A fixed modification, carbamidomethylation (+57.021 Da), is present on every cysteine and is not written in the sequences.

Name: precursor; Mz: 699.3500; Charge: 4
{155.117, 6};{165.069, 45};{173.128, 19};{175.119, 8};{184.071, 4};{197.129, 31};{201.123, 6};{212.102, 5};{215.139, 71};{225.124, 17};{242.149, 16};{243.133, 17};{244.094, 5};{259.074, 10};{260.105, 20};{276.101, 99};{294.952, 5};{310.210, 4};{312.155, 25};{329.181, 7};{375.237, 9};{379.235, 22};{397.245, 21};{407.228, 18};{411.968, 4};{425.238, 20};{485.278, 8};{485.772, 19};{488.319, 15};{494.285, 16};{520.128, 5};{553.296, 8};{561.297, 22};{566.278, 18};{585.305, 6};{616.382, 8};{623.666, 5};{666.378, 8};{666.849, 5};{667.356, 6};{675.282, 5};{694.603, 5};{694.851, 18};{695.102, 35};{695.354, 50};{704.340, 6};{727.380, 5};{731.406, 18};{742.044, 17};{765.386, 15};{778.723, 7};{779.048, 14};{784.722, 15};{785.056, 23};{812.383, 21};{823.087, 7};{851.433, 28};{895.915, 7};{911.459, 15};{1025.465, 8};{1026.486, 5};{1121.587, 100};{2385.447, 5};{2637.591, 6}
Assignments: 175.119 -> y(1) +R, 375.237 -> y(3) +SL, 488.319 -> y(4) +L, 616.382 -> y(5) +Q, 731.406 -> y(6) +D, 494.285 -> y(8)^2 +QK, 727.380 -> y(12)^2, 704.340 -> y(17)^3, 742.044 -> y(18)^3 +I, 784.722 -> y(19)^3 +Q, 851.433 -> y(21)^3 +SI, 243.133 -> b(2) +EL, 485.278 -> y(8)-H2O^2, 485.772 -> y(8)-NH3^2, 225.124 -> b(2)-H2O, 312.155 -> b(3)-H2O, 425.238 -> b(4)-H2O, 553.296 -> b(5)-H2O, 666.378 -> b(6)-H2O, 667.356 -> b(6)-NH3, 895.915 -> b(15)-NH3^2, 215.139 -> a(2), 694.851 -> parent-H2O^4, 695.102 -> parent-NH3^4, 329.181 -> int. SIQ, 695.354 -> parent-NH3^4 13C, 785.056 -> y(19)^3 13C
Top hit: ELSIQIEDERQHVN[Deamidated]DQKDQLSLR, probability 65%; alternatively ELSIQIEDERQ[Deamidated]HVNDQKDQLSLR, probability 10%; alternatively ELSIQIEDERQHVNDQ[Deamidated]KDQLSLR, probability 10%; alternatively ELSIQIEDERQHVNDQKDQLSLR selected as M+1, probability 5%
Protein's organism: Homo sapiens
Precursor neutral mass: 2793.371 Da

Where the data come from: The sample was sourced from Homo sapiens. The enzyme used for digestion was trypsin. Fragmentation used: HCD.